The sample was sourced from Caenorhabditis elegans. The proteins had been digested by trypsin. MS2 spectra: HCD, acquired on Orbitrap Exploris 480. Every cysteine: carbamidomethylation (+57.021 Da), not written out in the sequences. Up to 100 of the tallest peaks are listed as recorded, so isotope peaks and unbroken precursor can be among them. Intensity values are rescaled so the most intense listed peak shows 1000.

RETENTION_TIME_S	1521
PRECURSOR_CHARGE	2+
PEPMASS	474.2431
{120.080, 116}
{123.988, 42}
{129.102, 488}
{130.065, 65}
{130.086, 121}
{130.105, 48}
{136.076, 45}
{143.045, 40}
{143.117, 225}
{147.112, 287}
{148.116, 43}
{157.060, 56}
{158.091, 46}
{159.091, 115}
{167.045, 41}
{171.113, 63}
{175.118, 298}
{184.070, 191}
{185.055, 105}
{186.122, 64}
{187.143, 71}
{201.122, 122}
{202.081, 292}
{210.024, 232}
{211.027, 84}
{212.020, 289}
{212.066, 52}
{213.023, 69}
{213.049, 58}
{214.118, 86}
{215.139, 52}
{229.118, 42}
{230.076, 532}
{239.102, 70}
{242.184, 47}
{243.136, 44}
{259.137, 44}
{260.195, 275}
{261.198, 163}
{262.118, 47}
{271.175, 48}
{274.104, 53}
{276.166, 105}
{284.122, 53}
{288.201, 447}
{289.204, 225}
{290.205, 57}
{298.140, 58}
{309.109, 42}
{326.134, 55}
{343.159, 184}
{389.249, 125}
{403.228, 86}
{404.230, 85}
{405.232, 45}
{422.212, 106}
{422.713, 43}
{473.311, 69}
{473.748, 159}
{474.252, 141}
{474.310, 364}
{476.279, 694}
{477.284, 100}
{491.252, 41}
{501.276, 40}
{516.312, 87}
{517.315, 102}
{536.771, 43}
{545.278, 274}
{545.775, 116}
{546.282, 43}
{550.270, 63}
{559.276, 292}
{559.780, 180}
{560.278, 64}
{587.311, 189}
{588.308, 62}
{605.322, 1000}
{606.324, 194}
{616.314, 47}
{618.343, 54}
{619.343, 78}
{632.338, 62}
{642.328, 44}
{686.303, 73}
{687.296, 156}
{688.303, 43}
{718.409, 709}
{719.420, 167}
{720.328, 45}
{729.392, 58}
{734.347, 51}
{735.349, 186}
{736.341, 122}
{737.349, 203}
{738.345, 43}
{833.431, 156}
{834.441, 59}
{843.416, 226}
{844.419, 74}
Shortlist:
- NDLESLTR | 99%
Modified residues: none | Elemental formula: C38H66N12O16 | Monoisotopic mass: 946.4720 Da | Mass error: -0.3 ppm | Explained intensity: 35% | Taxon: Caenorhabditis elegans | Neutral mass: 946.472 Da | Stretches of unproven order: none
Annotation:
m/z 175.118: y1
m/z 276.166: y2
m/z 389.249: y3
m/z 476.279: y4
m/z 605.322: y5
m/z 718.409: y6
m/z 833.431: y7
m/z 230.076: b2
m/z 343.159: b3
m/z 158.091: y1-17
m/z 259.137: y2-17
m/z 587.311: y5-18
m/z 212.066: b2-18
m/z 213.049: b2-17
m/z 326.134: b3-17
m/z 202.081: a2
m/z 477.284: y4+i
m/z 606.324: y5+i
m/z 834.441: y7+i